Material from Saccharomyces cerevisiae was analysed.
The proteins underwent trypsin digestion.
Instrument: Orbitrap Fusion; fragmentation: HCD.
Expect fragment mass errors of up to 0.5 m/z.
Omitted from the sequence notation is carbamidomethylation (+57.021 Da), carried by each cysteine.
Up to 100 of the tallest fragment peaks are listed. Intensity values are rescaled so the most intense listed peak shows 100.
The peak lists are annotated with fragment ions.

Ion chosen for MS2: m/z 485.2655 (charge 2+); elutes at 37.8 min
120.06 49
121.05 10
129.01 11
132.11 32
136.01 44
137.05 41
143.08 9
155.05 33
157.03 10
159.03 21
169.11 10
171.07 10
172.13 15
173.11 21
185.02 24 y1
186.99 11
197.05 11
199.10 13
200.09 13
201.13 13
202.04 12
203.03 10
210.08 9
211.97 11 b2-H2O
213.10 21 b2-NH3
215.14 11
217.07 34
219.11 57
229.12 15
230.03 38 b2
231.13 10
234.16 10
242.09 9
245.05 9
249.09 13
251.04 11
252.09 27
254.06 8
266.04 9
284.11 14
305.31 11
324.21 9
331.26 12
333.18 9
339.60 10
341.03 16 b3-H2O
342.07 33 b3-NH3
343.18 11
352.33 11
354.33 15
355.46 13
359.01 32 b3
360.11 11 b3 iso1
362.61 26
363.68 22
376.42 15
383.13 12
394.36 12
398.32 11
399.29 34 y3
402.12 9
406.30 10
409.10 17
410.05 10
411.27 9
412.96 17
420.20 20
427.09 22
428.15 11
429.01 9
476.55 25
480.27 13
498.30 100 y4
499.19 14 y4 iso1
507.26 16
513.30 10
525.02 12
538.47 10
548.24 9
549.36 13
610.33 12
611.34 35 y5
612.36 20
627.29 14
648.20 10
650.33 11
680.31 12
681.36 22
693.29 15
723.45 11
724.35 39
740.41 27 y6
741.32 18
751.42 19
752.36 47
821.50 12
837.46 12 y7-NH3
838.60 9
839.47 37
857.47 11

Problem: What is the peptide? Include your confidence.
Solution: DNEIVTIR[Label:13C(6)15N(4)] (confident, 99%)